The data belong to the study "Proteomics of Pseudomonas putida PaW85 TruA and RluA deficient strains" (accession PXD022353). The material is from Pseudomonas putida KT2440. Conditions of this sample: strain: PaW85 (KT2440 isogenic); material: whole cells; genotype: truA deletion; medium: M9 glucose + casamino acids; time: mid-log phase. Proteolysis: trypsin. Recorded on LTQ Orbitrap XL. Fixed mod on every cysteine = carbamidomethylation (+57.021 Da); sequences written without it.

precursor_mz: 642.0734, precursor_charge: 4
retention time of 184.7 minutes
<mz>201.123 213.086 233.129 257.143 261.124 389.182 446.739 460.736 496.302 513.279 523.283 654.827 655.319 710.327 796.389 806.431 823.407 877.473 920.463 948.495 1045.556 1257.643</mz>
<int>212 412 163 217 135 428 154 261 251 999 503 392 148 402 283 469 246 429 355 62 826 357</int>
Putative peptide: PTCTLHPLPYQPDPAAYFAHLR
ID confidence: 90%
PTMs: only the fixed ones
Theoretical neutral mass: 2564.2634 Da
Precursor error: +0.4 ppm
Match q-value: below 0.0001
Protein: aminodeoxychorismate synthase (pabB, Q88KG1)
Residues: 2-23
Protein's organism: Pseudomonas putida
Precursor neutral mass: 2564.264 Da
Peak assignments: internal PD 213.086, internal PY-CO 233.129, internal PY 261.124, internal PYQ 389.182, b8²⁺ 460.736, y4 496.302, y9²⁺ 523.283, b11²⁺ 654.827, b6 710.327, y6 806.431, y14²⁺ 823.407, y7 877.473, b8 920.463, y8 948.495, y9 1045.556, y11 1257.643